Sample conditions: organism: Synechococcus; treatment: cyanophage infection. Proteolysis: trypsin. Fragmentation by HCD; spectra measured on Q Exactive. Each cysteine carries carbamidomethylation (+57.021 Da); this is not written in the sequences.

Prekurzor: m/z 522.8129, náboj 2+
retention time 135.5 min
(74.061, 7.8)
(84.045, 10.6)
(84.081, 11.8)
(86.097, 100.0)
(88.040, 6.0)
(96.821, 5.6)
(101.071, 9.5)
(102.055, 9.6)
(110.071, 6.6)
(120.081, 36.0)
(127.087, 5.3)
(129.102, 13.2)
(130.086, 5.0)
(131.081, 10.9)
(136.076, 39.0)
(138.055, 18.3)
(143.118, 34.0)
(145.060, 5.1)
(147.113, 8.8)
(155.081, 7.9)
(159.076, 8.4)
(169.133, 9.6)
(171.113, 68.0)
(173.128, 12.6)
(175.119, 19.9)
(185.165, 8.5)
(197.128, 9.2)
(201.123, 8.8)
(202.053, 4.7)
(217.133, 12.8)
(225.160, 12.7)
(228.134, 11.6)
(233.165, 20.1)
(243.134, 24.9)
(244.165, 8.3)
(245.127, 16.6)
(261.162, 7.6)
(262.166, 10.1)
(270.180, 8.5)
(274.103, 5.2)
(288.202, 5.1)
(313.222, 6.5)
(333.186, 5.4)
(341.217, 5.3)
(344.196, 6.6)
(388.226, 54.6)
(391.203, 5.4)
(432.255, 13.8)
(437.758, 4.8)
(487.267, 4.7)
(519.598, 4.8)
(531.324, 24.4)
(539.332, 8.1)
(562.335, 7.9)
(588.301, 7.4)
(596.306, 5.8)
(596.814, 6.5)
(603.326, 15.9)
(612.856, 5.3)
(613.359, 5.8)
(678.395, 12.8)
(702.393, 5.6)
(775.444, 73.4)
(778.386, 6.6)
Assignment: VAVPFVVASR [0.99]
Mods: none
Monoisotopic mass: 1043.6128 Da
Error: -1.5 ppm
Matched intensity: 44%
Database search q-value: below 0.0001
What each peak is:
120.081,F immonium
131.081,int AS-CO
143.118,a2
159.076,int AS
169.133,int VP-CO
171.113,b2
175.119,y1
197.128,int VP
245.127,y2-NH3
270.180,b3
333.186,y3
344.196,int VPF
388.226,y7(2+)
432.255,y4
437.758,y8(2+)
531.324,y5
678.395,y6
775.444,y7